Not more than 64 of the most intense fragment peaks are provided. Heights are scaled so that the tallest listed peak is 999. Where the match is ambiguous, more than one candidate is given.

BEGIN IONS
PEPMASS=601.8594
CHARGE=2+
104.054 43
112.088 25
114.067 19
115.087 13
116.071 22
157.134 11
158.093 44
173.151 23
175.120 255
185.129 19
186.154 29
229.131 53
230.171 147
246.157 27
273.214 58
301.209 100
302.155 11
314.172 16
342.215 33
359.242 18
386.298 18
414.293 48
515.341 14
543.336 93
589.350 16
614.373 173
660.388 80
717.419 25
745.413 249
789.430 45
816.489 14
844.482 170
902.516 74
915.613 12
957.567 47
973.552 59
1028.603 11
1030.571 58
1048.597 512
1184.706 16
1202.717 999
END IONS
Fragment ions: 175.120 y1 +R, 246.157 y2 +A, 359.242 y3 +L, 589.350 y5 +MV, 660.388 y6 +A, 789.430 y7 +E, 902.516 y8 +L, 301.209 b1 +[+229.1629]-A, 414.293 b2 +L, 543.336 b3 +E, 614.373 b4 +A, 745.413 b5 +M, 844.482 b6 +V, 957.567 b7 +L, 1028.603 b8 +A, 158.093 y1-NH3, 229.131 y2-NH3, 342.215 y3-NH3, 273.214 a1, 386.298 a2, 515.341 a3, 717.419 a5, 816.489 a6, 1202.717 parent, 157.134 internal LA-CO, 185.129 internal LA, 302.155 internal AMV, 314.172 internal LEA, 104.054 imm(M), 112.088 imm(R-NH3), 230.171 tag ion
Rank 1: [+229.1629]-ALEAMVLAR
Match confidence: 99%
PTMs: a TMT 6/10/11-plex tag on the N-terminus
Molecular formula: C50[13C]4H96N13[15N]O14S
Calculated mass: 1201.7056 Da
Bond coverage: 8 of 8
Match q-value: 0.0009
Precursor neutral mass: 1201.704 Da
Residues the ladder does not order: none

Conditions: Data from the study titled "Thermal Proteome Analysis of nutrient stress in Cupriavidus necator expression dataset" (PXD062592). The biological material was derived from Cupriavidus necator H16. The sample: strain: H16; material: cells. Digested with trypsin. MS instrument: Q Exactive. Where isotope peaks gave a fragment's charge, it was converted to its singly charged m/z.